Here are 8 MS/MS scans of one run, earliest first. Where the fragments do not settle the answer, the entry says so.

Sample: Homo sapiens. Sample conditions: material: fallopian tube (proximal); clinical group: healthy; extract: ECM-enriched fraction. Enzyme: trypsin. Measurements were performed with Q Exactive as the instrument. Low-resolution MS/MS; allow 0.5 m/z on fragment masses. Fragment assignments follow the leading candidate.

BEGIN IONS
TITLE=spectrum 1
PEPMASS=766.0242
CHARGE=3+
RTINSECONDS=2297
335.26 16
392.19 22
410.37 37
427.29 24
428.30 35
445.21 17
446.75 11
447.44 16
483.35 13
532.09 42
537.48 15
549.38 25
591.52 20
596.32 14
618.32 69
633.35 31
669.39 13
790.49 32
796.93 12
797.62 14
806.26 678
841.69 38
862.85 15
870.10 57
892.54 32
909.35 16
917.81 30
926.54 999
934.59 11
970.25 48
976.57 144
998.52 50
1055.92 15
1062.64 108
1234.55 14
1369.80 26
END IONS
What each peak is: 892.54 -> y10; 1062.64 -> y12; 1369.80 -> y15; 806.26 -> y18++; 841.69 -> y19++; 870.10 -> y20++; 926.54 -> y21++; 970.25 -> y22++; 998.52 -> y23++; 445.21 -> b5; 549.38 -> b13++; 1234.55 -> b14; 591.52 -> y13-H2O++; 427.29 -> b5-H2O; 428.30 -> b5-NH3
Likeliest peptide: GENGSP[+15.9949]GAP[+15.9949]GAP[+15.9949]GHP[+15.9949]GPP[+15.9949]GPVGPAGK
Chance of being right: 35%
Runners-up: none in contention
Measured neutral mass: 2295.051 Da

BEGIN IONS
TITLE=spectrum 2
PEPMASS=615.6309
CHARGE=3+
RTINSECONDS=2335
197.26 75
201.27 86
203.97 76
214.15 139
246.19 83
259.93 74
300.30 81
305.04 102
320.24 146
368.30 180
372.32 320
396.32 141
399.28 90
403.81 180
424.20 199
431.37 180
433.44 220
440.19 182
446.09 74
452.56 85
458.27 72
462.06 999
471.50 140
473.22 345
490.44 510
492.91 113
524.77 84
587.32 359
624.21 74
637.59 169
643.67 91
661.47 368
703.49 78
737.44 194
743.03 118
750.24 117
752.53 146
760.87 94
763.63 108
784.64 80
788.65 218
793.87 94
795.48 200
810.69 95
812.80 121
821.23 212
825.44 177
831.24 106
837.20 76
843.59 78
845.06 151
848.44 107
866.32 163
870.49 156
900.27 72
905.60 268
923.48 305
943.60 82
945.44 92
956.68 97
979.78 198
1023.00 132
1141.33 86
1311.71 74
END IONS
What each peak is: 203.97 -> y2; 372.32 -> y4; 825.44 -> y9; 462.06 -> y10++; 490.44 -> y11++; 703.49 -> y16++; 788.65 -> y18++; 845.06 -> y19++; 440.19 -> b5; 624.21 -> b7; 795.48 -> b9; 866.32 -> b10; 923.48 -> b11; 737.44 -> b17++; 848.44 -> b10-H2O
Likeliest peptide: VGP[+15.9949]P[+15.9949]GPSGNAGPP[+15.9949]GP[+15.9949]P[+15.9949]GPAGK
Chance of being right: 40%
Runners-up: VGP[+15.9949]P[+15.9949]GPSGNAGP[+15.9949]P[+15.9949]GPP[+15.9949]GPAGK [20%]; VGPP[+15.9949]GP[+15.9949]SGNAGPP[+15.9949]GP[+15.9949]P[+15.9949]GPAGK [5%]
The peaks do not settle the modification site.
Measured neutral mass: 1843.871 Da

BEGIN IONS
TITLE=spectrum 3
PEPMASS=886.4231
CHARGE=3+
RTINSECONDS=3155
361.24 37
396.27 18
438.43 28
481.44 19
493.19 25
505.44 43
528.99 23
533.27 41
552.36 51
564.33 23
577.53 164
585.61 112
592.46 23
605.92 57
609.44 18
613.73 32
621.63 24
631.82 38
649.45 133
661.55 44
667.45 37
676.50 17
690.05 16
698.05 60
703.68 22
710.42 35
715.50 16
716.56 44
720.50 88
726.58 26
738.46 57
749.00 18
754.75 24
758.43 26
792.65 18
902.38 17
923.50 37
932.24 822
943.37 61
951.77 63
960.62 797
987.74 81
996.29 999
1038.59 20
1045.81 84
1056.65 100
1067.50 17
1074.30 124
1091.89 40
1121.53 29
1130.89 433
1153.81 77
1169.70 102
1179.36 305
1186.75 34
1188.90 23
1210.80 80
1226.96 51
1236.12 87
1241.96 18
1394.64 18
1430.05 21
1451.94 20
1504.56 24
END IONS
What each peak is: none made
Likeliest peptide: unassigned
Measured neutral mass: 2656.247 Da

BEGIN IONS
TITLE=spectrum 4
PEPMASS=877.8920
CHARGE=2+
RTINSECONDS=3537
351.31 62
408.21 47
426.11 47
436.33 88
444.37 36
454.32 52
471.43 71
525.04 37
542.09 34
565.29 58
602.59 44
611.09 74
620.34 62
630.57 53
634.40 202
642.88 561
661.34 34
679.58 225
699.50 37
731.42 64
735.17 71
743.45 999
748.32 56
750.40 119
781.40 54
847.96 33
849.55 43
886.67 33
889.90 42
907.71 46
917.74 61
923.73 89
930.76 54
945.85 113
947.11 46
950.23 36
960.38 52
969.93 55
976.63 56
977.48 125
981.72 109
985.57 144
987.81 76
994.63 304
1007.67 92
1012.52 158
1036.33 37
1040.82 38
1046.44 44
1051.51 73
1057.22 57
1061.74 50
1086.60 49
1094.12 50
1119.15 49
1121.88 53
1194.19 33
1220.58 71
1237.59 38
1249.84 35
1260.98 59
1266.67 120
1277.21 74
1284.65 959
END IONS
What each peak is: 743.45 -> y7; 436.33 -> y9++; 985.57 -> y10; 1284.65 -> y13; 642.88 -> y13++; 699.50 -> y14++; 849.55 -> y17++; 471.43 -> b5; 1012.52 -> b11; 1266.67 -> y13-H2O; 454.32 -> b5-NH3; 994.63 -> b11-H2O
Likeliest peptide: GENGLP[+15.9949]GENGAP[+15.9949]GPM[+15.9949]GPR
Chance of being right: 15%
Runners-up: GENGLP[+15.9949]GENGAP[+15.9949]GP[+15.9949]MGPR [10%]; GENGLP[+15.9949]GENGAP[+15.9949]GPMGP[+15.9949]R [10%]
The peaks do not settle the modification site.
Measured neutral mass: 1753.769 Da

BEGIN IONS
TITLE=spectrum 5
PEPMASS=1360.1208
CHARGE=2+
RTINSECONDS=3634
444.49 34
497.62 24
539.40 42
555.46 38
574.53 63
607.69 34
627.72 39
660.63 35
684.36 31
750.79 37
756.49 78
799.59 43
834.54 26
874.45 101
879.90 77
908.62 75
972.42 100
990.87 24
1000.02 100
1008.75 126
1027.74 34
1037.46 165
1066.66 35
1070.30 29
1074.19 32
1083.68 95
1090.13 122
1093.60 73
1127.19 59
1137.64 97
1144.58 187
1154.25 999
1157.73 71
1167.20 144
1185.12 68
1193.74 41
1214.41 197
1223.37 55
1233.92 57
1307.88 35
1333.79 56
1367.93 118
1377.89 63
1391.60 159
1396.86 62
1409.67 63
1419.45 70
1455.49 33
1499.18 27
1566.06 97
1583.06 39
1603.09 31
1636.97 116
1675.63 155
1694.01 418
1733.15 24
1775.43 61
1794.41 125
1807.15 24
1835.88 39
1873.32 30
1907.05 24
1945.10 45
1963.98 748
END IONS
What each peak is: 1083.68 -> y12; 1963.98 -> y22; 756.49 -> b8; 1193.74 -> b13; 1636.97 -> b18; 1694.01 -> b19; 555.46 -> y6-H2O; 799.59 -> y9-NH3; 1008.75 -> y11-H2O; 1137.64 -> y13-NH3; 908.62 -> b10-H2O; 1214.41 -> b27-H2O++; 1333.79 -> a15; 1566.06 -> b17 or y18-H2O
Likeliest peptide: GAP[+15.9949]GDRGEP[+15.9949]GPP[+15.9949]GPAGFAGPP[+15.9949]GADGQP[+15.9949]GAK
Chance of being right: 30%
Runners-up: none in contention
Measured neutral mass: 2718.227 Da

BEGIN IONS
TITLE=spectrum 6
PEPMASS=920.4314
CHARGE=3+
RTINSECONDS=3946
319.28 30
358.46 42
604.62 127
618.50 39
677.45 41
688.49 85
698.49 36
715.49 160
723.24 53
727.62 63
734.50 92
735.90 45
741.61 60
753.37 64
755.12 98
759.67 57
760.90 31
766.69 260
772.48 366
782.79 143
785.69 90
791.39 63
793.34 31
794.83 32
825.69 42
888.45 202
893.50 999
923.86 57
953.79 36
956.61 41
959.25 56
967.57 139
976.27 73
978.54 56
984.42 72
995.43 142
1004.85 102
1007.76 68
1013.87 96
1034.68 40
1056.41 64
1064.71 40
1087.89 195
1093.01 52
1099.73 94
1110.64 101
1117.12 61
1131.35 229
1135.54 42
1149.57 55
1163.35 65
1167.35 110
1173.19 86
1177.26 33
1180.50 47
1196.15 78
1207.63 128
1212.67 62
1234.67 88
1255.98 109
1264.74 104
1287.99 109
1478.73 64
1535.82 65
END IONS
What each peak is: 319.28 -> y3; 618.50 -> y6; 715.49 -> y7; 358.46 -> y7++; 772.48 -> y8; 956.61 -> y10; 1110.64 -> y12; 1207.63 -> y13; 604.62 -> y13++; 1264.74 -> y14; 888.45 -> y19++; 995.43 -> y21++; 1087.89 -> y23++; 1167.35 -> y25++; 1287.99 -> y28++; 984.42 -> b11; 825.69 -> b18++; 959.25 -> b21++; 753.37 -> b9-H2O; 967.57 -> b11-NH3; 1234.67 -> b14-NH3; 1478.73 -> b16-NH3; 893.50 -> b20-H2O++; 755.12 -> y16++ or y24+++; 1255.98 -> b28-H2O++ or b28-NH3++
Likeliest peptide: QGPSGASGERGPP[+15.9949]GP[+15.9949]MGPPGLAGPP[+15.9949]GESGR
Chance of being right: 35%
Runners-up: QGPSGASGERGPP[+15.9949]GPM[+15.9949]GPPGLAGPP[+15.9949]GESGR [20%]; QGPSGASGERGP[+15.9949]P[+15.9949]GPMGPPGLAGPP[+15.9949]GESGR [10%]
The peaks do not settle the modification site.
Measured neutral mass: 2758.272 Da

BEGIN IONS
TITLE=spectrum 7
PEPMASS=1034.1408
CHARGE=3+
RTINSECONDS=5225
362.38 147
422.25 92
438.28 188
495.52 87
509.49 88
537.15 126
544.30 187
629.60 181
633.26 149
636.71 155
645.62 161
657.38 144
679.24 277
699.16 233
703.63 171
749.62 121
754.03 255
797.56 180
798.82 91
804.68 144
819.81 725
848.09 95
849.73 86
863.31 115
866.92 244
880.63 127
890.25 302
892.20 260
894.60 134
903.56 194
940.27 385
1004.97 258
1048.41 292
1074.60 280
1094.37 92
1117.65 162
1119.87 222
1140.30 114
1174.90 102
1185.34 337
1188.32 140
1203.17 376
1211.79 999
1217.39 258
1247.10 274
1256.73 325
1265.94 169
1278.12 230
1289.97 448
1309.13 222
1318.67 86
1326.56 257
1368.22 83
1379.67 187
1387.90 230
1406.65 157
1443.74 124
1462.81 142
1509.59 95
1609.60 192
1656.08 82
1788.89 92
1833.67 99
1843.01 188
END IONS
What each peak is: 544.30 -> y11++; 1443.74 -> y15; 819.81 -> y17++; 848.09 -> y18++; 1211.79 -> y25++; 1247.10 -> y26++; 438.28 -> b5; 679.24 -> b8; 1074.60 -> b12; 1406.65 -> b15; 699.16 -> y7-H2O; 940.27 -> y10-H2O; 1004.97 -> y21-H2O++; 1117.65 -> y23-H2O++
Likeliest peptide: GLP[+15.9949]GPP[+15.9949]GAP[+15.9949]GPQGFQGPPGEP[+15.9949]GEP[+15.9949]GASGPMGP[+15.9949]R
Chance of being right: 15%
Runners-up: GLP[+15.9949]GPP[+15.9949]GAP[+15.9949]GPQGFQGPPGEP[+15.9949]GEP[+15.9949]GASGPM[+15.9949]GPR [15%]
The peaks do not settle the modification site.
Measured neutral mass: 3099.401 Da

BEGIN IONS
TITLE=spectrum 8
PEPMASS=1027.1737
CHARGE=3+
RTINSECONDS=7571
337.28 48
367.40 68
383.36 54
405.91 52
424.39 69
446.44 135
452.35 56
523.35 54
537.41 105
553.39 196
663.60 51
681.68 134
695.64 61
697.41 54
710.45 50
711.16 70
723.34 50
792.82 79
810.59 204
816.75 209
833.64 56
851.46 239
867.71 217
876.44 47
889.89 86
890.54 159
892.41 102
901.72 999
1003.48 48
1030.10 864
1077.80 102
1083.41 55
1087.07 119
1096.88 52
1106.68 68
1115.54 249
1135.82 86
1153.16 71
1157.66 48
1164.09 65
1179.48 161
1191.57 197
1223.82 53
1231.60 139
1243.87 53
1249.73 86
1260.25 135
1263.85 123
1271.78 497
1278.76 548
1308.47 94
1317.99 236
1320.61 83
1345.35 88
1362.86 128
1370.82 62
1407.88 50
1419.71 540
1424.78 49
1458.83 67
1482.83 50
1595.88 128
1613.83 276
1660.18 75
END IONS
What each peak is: 810.59 -> y8; 405.91 -> y8++; 867.71 -> y9; 1249.73 -> y13; 1362.86 -> y14; 1419.71 -> y15; 710.45 -> y15++; 816.75 -> y17++; 901.72 -> y19++; 1030.10 -> y22++; 1115.54 -> y24++; 1179.48 -> y25++; 1243.87 -> y26++; 1271.78 -> y27++; 537.41 -> b6; 723.34 -> b8; 851.46 -> b9; 1191.57 -> b13; 1278.76 -> b14; 1135.82 -> b25++; 1613.83 -> y17-H2O; 833.64 -> b9-H2O; 890.54 -> b10-H2O; 1003.48 -> b11-H2O; 1260.25 -> b28-H2O++; 1077.80 -> y23-H2O++ or y11-H2O; 1231.60 -> b27-H2O++ or y13-H2O
Likeliest peptide: GIP[+15.9949]GPVGEQGLP[+15.9949]GSP[+15.9949]GPDGP[+15.9949]PGPMGPP[+15.9949]GLP[+15.9949]GLK
Chance of being right: 20%
Runners-up: GIP[+15.9949]GPVGEQGLP[+15.9949]GSP[+15.9949]GPDGPP[+15.9949]GPMGP[+15.9949]P[+15.9949]GLPGLK [5%]; GIP[+15.9949]GPVGEQGLP[+15.9949]GSP[+15.9949]GPDGP[+15.9949]PGPMGP[+15.9949]P[+15.9949]GLPGLK [5%]; GIP[+15.9949]GPVGEQGLP[+15.9949]GSP[+15.9949]GPDGP[+15.9949]PGPMGP[+15.9949]PGLP[+15.9949]GLK [5%]
The peaks do not settle the modification site.
Measured neutral mass: 3078.499 Da